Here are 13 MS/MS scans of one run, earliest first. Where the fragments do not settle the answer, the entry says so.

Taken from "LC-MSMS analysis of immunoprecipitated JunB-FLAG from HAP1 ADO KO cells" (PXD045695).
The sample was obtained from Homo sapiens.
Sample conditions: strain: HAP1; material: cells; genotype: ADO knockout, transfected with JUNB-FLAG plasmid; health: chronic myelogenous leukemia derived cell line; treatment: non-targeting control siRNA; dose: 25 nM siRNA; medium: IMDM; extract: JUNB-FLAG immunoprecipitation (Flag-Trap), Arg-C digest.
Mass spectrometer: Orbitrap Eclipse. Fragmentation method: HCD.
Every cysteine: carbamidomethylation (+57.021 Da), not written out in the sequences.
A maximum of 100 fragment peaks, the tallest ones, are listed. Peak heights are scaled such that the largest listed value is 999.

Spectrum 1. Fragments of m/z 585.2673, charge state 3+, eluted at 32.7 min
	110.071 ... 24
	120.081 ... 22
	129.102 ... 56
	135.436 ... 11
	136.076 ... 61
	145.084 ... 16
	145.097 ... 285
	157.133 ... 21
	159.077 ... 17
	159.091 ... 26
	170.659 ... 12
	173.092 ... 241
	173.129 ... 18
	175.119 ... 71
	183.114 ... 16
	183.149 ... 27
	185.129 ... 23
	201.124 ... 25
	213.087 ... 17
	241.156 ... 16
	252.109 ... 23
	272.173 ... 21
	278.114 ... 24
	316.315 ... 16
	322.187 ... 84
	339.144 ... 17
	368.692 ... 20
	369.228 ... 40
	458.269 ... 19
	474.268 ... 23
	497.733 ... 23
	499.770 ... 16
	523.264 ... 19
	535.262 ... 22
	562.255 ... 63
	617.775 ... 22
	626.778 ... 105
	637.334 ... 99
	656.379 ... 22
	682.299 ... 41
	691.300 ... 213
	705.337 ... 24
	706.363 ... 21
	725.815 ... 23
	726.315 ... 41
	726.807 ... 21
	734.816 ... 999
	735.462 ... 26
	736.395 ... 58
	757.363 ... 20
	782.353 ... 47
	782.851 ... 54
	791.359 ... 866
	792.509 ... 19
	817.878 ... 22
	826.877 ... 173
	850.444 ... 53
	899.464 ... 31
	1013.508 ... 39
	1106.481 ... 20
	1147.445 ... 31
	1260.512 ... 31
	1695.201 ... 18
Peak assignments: 120.08 immonium F; 145.10 a2; 157.13 internal AL-28; 173.09 b2; 173.13 internal LS-28; 175.12 y1; 183.11 internal LS-18; 185.13 internal AL; 201.12 internal LS; 322.19 y2; 368.69 y5^2+; 497.73 y7^2+; 562.26 y8^2+; 617.78 y9-18^2+; 626.78 y9^2+; 682.30 y10-18^2+; 691.30 y10^2+; 725.82 y11-18^2+; 726.32 y11-18^2+ isotope; 734.82 y11^2+; 782.35 y12-18^2+; 782.85 y12-17^2+; 791.36 y12^2+; 817.88 y13-18^2+; 826.88 y13^2+; 1106.48 y8-17
Best match: TALSEEEEEEREFR, probability 99%
Matched intensity: 77% | Source protein: Midasin (MDN1, Q9NU22)

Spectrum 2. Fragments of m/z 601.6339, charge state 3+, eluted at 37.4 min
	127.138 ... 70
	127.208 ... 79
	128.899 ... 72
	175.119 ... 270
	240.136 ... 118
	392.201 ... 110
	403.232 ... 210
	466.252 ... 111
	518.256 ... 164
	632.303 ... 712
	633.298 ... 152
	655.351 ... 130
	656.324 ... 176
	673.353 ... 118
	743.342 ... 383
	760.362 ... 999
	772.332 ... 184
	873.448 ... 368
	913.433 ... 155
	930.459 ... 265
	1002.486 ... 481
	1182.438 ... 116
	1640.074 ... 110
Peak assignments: 175.12 y1; 240.14 b2-17; 392.20 b7-18^2+; 403.23 y3; 518.26 y4; 632.30 y5; 655.35 b6-18; 656.32 b6-17; 673.35 b6; 743.34 y6-17; 760.36 y6; 873.45 y7; 913.43 b8-17; 930.46 b8; 1002.49 y8
Best match: QKTSEVQELQNDLDR, probability 99%
Matched intensity: 84% | Source protein: Epidermal growth factor receptor substrate 15-like 1 (EPS15L1, Q9UBC2)

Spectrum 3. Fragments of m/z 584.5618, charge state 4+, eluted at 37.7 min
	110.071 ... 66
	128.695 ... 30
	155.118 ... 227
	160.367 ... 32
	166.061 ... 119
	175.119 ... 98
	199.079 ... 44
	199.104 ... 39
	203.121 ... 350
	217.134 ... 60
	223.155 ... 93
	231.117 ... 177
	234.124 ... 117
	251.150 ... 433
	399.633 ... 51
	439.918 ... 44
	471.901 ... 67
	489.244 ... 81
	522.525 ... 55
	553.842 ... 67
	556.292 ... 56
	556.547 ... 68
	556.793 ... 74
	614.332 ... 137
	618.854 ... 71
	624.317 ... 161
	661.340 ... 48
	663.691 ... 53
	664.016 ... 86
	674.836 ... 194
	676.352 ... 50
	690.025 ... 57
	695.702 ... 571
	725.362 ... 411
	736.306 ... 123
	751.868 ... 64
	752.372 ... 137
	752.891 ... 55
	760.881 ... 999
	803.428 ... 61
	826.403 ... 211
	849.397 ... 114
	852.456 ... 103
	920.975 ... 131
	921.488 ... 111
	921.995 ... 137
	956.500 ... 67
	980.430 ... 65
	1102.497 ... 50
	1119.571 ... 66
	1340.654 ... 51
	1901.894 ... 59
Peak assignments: 110.07 immonium H; 175.12 y1; 223.16 a2; 251.15 b2; 489.24 y5; 556.29 y19^4+; 556.55 y19^4+ isotope; 556.79 y19^4+ 2nd isotope; 614.33 y16^3+; 695.70 y18^3+; 736.31 y7; 849.40 y8; 852.46 y15^2+; 920.98 y16^2+; 980.43 y9
Best match: LHPFHVIRINKMLSCAGADR, probability 90%
Matched intensity: 32%

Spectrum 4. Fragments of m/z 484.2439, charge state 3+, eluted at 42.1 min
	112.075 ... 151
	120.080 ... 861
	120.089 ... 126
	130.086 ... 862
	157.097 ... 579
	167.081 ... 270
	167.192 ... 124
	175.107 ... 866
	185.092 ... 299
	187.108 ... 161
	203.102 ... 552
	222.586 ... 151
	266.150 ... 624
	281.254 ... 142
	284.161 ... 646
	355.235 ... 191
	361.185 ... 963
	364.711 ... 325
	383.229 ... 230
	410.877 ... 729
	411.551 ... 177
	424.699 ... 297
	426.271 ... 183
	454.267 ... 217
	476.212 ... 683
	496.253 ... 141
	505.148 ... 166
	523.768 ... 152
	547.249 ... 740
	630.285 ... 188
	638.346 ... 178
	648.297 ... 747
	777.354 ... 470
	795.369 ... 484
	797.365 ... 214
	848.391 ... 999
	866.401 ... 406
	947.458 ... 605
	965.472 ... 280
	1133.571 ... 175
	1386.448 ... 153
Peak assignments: 120.08 immonium F; 175.11 a2; 185.09 b2-18; 187.11 internal SV; 203.10 b2; 266.15 internal PSV-18; 284.16 internal PSV; 361.19 y3; 383.23 internal PSVV; 424.70 y8-18^2+; 454.27 internal PSVVA; 476.21 y4; 523.77 y10-18^2+; 547.25 y5; 630.29 y6-18; 648.30 y6; 777.35 y7-18; 795.37 y7; 848.39 y8-18; 866.40 y8; 947.46 y9-18; 965.47 y9; 1133.57 y11-18
Best match: TTPSVVAFTADGER, probability 99%
Matched intensity: 71% | Source protein: Stress-70 protein, mitochondrial (HSPA9, P38646)

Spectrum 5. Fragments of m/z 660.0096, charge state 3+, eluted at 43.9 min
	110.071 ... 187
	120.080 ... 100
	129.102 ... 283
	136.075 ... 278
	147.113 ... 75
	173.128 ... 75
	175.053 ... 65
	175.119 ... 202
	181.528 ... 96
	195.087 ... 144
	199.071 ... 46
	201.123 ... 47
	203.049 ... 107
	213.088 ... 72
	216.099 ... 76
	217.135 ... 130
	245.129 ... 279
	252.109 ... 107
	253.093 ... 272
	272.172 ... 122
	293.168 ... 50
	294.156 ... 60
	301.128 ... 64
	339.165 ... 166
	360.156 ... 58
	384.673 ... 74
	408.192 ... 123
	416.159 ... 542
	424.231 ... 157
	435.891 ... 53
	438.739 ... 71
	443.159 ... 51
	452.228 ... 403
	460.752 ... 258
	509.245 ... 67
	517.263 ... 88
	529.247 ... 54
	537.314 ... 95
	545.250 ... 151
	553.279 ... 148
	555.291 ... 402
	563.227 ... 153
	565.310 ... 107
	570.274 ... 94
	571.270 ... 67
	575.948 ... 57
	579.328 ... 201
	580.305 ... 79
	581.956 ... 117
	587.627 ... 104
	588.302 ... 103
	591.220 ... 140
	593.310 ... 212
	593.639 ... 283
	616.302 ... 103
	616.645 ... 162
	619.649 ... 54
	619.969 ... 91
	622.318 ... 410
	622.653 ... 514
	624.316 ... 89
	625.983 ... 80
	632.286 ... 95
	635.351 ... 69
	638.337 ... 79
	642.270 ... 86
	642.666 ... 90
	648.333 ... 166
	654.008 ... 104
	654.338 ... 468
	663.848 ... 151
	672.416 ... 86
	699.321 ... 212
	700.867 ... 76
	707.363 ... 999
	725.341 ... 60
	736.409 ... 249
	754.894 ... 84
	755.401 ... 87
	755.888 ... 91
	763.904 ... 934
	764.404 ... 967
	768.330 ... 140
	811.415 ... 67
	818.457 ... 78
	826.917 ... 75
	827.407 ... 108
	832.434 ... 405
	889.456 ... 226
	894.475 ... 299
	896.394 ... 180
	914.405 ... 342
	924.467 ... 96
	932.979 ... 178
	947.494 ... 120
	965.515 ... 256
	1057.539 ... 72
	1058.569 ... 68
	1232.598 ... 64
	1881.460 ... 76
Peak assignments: 110.07 immonium H; 120.08 immonium F; 136.08 immonium Y; 173.13 a2; 175.12 y1; 201.12 b2; 339.17 y5-17^2+; 424.23 a4; 452.23 b4; 537.31 a5; 555.29 y13^3+; 565.31 b5; 579.33 y4; 593.31 y14^3+; 622.32 y15^3+; 622.65 y15^3+ isotope; 654.01 p-18^3+; 654.34 p-17^3+; 663.85 y10^2+; 707.36 y11^2+; 754.89 y12-18^2+; 755.40 y12-17^2+; 763.90 y12^2+; 764.40 y12^2+ isotope; 832.43 y13^2+; 889.46 y14^2+; 924.47 y15-17^2+; 932.98 y15^2+
Best match: LSNHISSLFREDQIYR, probability 99%
Matched intensity: 48% | Source protein: Glucose-6-phosphate 1-dehydrogenase (G6PD, P11413)

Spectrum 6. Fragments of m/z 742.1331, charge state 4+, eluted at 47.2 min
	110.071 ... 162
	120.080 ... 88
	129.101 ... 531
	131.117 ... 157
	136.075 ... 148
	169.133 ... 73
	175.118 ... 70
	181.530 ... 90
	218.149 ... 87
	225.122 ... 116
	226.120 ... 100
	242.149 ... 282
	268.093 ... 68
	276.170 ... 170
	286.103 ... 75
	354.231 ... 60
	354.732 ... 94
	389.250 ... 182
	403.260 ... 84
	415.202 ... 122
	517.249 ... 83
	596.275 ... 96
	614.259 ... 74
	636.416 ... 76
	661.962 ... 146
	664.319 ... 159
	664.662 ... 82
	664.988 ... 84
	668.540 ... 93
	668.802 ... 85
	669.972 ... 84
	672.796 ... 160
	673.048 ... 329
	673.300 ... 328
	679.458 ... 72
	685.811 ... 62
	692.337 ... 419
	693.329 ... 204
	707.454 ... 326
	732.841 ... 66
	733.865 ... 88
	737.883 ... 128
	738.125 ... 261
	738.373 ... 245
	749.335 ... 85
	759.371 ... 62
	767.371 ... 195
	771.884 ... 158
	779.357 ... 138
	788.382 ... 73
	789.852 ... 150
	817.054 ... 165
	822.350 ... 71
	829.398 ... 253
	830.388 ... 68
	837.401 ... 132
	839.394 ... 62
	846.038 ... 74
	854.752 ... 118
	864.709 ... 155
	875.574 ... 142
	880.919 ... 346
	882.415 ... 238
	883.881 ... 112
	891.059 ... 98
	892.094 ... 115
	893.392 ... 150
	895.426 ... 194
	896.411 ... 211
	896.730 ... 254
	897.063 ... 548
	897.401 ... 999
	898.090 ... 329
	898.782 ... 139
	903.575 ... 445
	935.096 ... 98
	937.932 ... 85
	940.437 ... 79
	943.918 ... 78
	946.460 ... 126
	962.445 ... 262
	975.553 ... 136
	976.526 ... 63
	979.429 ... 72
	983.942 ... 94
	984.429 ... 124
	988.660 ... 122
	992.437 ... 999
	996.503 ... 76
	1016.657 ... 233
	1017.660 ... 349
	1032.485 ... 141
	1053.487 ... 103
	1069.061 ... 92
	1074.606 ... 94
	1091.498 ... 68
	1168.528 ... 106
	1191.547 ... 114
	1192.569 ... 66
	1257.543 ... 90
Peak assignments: 110.07 immonium H; 120.08 immonium F; 175.12 y1; 276.17 b2; 389.25 y3; 415.20 y7^2+; 596.28 y10^2+; 664.32 y17^3+; 692.34 y6; 732.84 y12^2+; 737.88 p-17^4+; 779.36 y20^3+; 789.85 y13^2+; 817.05 y21^3+; 829.40 y7; 854.75 y22^3+; 882.42 y15^2+; 937.93 y16-17^2+; 946.46 y16^2+; 975.55 b8; 1053.49 y18^2+; 1069.06 b18^2+; 1074.61 b9; 1168.53 y20^2+; 1191.55 y10
Best match: KFKLITEDVQGKNCLTNFHGMDLTR, probability 99%
Matched intensity: 21% | Source protein: Small ribosomal subunit protein eS1 (RPS3A, P61247)

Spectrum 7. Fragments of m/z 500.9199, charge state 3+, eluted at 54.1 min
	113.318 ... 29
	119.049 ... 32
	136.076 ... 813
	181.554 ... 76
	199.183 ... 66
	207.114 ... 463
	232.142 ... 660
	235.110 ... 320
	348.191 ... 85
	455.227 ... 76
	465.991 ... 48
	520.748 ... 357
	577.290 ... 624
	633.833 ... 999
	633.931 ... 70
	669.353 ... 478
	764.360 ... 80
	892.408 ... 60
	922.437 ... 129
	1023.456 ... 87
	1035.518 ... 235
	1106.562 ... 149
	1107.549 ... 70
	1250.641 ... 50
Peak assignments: 136.08 immonium Y; 207.11 a2; 232.14 y2; 235.11 b2; 348.19 b3; 455.23 y7^2+; 520.75 y8^2+; 577.29 y9^2+; 633.83 y10^2+; 669.35 y11^2+; 764.36 y6-17; 1023.46 y8-17
Best match: YAILMQMRFDGR, probability 99%
Matched intensity: 83% | Source protein: U8 snoRNA-decapping enzyme (NUDT16, Q96DE0)

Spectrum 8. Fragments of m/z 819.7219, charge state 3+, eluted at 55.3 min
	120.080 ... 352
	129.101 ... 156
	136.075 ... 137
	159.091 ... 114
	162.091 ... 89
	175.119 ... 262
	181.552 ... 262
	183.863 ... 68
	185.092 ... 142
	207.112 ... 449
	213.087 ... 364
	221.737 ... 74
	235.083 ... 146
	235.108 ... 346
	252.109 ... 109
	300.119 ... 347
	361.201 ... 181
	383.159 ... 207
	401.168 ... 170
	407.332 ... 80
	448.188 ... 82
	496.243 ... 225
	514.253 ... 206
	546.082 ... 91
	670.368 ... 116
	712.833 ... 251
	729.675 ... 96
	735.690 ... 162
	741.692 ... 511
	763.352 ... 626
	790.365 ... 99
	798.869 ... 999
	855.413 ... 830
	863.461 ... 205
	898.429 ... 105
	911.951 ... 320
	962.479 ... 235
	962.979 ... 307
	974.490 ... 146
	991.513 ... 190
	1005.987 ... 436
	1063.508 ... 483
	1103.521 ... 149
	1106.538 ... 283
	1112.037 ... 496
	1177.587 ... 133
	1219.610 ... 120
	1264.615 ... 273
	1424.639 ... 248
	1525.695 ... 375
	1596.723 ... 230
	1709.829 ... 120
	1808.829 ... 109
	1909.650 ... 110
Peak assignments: 120.08 immonium F; 159.09 immonium W; 175.12 y1; 185.09 internal SP; 207.11 a2; 213.09 internal PD; 235.11 b2; 300.12 internal SPD; 361.20 y2; 401.17 internal PDST; 514.25 internal PDSTL; 712.83 y11^2+; 741.69 y19^3+; 763.35 y12^2+; 790.37 y13-17^2+; 798.87 y13^2+; 855.41 y14^2+; 863.46 y6; 911.95 y15^2+; 962.48 y16^2+; 962.98 y16^2+ isotope; 974.49 y7-17; 991.51 y7; 1005.99 y17^2+; 1063.51 y18^2+; 1103.52 y19-17^2+; 1106.54 y8; 1112.04 y19^2+; 1177.59 y9; 1264.62 y10; 1424.64 y11; 1525.70 y12; 1596.72 y13; 1709.83 y14
Best match: FSPDSTLLATCSADQTCKIWR, probability 99%
Matched intensity: 81% | Source protein: Target of rapamycin complex subunit LST8 (MLST8, Q9BVC4)

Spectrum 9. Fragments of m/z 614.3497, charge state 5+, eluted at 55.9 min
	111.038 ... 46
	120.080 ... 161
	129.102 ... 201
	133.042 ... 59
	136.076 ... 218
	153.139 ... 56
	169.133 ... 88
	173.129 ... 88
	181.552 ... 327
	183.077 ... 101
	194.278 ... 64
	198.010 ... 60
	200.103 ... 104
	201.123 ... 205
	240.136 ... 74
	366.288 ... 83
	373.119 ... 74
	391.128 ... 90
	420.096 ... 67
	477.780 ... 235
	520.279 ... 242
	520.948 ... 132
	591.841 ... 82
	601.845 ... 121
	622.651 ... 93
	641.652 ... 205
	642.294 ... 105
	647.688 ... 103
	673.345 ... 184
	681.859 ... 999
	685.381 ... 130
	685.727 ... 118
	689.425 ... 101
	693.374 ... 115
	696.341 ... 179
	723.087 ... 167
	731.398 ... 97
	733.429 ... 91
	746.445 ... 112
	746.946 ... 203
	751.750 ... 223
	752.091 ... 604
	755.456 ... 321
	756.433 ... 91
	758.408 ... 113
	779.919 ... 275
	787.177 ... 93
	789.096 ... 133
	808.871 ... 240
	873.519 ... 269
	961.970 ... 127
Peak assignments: 133.04 immonium C(cam); 240.14 b3-18; 373.12 internal CTE-18; 391.13 internal CTE; 520.28 y14^3+; 601.85 y11^2+; 673.35 y12-17^2+; 681.86 y12^2+; 689.43 b14-18^2+; 731.40 y13^2+; 746.45 b15-18^2+; 746.95 b15-17^2+; 755.46 b15^2+; 779.92 y14^2+; 873.52 y8
Best match: VSAVKADLGKIVLTNPVCTEVGEKIALSR, probability 60%

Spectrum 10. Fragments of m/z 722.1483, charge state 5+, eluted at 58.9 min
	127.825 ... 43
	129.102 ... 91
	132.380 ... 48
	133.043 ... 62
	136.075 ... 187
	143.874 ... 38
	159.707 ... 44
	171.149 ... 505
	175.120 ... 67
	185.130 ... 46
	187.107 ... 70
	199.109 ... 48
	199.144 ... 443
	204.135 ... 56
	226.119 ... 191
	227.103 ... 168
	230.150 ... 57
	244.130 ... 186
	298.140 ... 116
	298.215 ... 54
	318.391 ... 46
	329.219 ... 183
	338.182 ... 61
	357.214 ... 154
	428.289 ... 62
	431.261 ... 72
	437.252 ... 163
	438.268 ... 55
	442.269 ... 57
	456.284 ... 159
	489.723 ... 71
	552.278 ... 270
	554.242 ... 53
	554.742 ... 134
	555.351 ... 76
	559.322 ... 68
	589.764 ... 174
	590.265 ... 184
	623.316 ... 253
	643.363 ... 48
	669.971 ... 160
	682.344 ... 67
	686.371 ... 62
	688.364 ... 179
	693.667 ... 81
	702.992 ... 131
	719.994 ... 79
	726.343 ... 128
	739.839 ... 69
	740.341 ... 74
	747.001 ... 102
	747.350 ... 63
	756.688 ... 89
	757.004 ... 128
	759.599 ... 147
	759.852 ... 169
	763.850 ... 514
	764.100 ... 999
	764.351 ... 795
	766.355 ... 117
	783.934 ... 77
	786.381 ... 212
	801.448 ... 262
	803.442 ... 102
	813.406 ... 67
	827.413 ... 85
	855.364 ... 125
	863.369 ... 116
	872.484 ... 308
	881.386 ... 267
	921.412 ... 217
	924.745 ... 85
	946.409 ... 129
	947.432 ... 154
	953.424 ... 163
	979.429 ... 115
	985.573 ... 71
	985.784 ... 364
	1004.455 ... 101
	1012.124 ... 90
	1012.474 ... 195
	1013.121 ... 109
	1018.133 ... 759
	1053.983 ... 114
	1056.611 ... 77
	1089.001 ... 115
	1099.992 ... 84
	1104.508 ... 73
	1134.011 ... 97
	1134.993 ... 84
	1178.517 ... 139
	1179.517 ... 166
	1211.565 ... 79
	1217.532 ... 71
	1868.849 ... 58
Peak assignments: 133.04 immonium C(cam); 136.08 immonium Y; 171.15 a2; 175.12 y1; 199.14 b2; 226.12 internal VSG-18; 244.13 internal VSG; 298.22 b3; 338.18 y2; 357.21 internal DLK; 437.25 y3; 442.27 b5; 552.28 y4; 555.35 b6; 623.32 y5; 786.38 y6; 921.41 y15^2+; 946.41 y7; 953.42 y24^3+; 985.78 y25^3+; 1018.13 y26^3+; 1217.53 y10
Best match: VVVSGLPPSGSWQDLKDHMREAGDVCYADVYR, probability 90%
Matched intensity: 32% | Source protein: Serine/arginine-rich splicing factor 1 (SRSF1, Q07955)

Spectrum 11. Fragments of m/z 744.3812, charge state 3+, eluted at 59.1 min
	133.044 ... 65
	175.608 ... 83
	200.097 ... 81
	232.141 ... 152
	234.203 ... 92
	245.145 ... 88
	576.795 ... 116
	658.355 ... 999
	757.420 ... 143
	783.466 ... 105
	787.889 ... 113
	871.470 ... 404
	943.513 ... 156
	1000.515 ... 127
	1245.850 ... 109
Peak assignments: none made
Best match: none found

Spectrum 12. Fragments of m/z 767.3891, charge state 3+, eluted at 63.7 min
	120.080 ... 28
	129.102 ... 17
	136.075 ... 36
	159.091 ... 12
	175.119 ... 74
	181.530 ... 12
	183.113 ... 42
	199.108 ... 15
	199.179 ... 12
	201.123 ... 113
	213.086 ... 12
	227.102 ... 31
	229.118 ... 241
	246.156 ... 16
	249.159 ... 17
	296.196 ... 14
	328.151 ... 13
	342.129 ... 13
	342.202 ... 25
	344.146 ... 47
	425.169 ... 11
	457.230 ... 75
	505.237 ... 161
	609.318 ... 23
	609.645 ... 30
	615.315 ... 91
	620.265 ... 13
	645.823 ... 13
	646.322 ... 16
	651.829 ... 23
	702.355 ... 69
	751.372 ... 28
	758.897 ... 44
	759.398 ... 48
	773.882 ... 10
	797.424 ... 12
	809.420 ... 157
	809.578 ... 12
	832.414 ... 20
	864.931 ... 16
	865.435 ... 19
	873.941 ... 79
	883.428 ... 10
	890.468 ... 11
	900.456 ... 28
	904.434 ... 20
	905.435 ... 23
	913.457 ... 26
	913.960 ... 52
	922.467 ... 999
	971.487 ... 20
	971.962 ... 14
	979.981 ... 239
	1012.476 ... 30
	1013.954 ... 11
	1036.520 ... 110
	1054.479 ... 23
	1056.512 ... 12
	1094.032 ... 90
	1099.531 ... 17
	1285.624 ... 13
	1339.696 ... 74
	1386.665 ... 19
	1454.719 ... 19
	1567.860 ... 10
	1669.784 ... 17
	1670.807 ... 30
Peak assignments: 159.09 immonium W; 175.12 y1; 199.11 internal PE-28; 201.12 a2; 213.09 internal DP; 227.10 internal PE; 229.12 b2; 328.15 internal PET; 342.13 internal DPE; 342.20 b3; 344.15 internal DID; 457.23 b4; 505.24 y4; 620.27 y5; 651.83 y10^2+; 702.36 y11^2+; 758.90 y12^2+; 759.40 y12^2+ isotope; 809.42 y13^2+; 832.41 y7; 864.93 y14-18^2+; 865.44 y14-17^2+; 873.94 y14^2+; 913.46 y15-18^2+; 913.96 y15-17^2+; 922.47 y15^2+; 971.49 y8-17; 979.98 y16^2+; 1036.52 y17^2+; 1094.03 y18^2+; 1285.62 y10-17; 1386.67 y11-17
Best match: LDIDPETITWQRVLDTNDR, probability 99%
Matched intensity: 79% | Source protein: C-1-tetrahydrofolate synthase, cytoplasmic (MTHFD1, P11586)

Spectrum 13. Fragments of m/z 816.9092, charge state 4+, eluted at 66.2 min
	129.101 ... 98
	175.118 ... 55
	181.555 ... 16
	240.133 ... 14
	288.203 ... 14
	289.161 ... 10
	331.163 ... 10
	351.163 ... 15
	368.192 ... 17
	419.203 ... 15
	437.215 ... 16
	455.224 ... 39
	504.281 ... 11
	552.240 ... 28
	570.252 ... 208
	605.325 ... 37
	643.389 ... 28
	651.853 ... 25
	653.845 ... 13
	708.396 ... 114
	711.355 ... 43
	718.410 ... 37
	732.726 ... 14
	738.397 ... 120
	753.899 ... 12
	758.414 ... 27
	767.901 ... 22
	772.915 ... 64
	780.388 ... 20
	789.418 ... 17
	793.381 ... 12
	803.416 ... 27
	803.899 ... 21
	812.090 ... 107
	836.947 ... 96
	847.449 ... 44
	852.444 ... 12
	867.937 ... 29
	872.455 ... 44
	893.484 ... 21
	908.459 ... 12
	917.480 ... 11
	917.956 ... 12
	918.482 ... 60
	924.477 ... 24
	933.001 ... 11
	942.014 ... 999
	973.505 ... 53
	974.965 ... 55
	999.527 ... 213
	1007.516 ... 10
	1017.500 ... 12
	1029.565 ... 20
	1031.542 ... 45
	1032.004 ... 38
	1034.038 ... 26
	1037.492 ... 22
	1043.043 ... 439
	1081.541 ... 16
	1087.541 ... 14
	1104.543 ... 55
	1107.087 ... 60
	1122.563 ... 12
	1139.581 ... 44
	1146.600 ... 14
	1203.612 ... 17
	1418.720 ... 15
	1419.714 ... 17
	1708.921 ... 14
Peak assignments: 175.12 y1; 288.20 y2; 643.39 y6; 758.41 y7; 803.90 b14^2+; 872.46 y8; 973.51 y9; 974.97 b18^2+; 1104.54 y10; 1203.61 y11
Best match: TCLGPKSMMKMLLDPMGGIVMTNDGNAILR, probability 90%
Matched intensity: 9% | Source protein: T-complex protein 1 subunit gamma (CCT3, P49368)